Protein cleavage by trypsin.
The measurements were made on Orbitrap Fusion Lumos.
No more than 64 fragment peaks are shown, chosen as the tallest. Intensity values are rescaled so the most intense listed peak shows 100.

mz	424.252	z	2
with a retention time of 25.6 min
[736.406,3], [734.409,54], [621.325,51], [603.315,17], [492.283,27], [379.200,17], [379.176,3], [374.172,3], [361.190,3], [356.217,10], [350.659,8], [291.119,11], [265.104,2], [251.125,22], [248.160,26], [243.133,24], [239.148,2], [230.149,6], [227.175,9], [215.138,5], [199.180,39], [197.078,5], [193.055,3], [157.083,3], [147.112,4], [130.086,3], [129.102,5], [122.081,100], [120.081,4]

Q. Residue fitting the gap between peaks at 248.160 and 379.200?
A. The gap comes to 131.040. The residue that fits is methionine (M), residue mass 131.040.

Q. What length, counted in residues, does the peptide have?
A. A total of 7 residues.

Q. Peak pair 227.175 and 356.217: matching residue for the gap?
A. The gap equals 129.042 and corresponds to glutamate (E), which has a residue mass of 129.043.

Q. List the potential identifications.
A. ILELMTK (0.99)

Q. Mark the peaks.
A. 147.112 = y1 | 248.160 = y2 | 379.200 = y3 | 492.283 = y4 | 621.325 = y5 | 734.409 = y6 | 227.175 = b2 | 356.217 = b3 | 129.102 = y1-18 | 130.086 = y1-17 | 230.149 = y2-18 | 361.190 = y3-18 | 603.315 = y5-18 | 199.180 = a2 | 215.138 = int LE-28 | 243.133 = int LE | 374.172 = int ELM

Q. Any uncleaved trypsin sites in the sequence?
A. No site was missed.

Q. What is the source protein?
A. Uncharacterized protein (SS50377_28363, A0A9P8LLQ5), residues 1646 to 1652; the same sequence is also encoded elsewhere (other genes: 5).

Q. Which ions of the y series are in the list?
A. y1, y2, y3, y4, y5 and y6.

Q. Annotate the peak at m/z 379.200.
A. The peak at m/z 379.200 belongs to y3, i.e. the last 3 residues (MTK), charge 1+.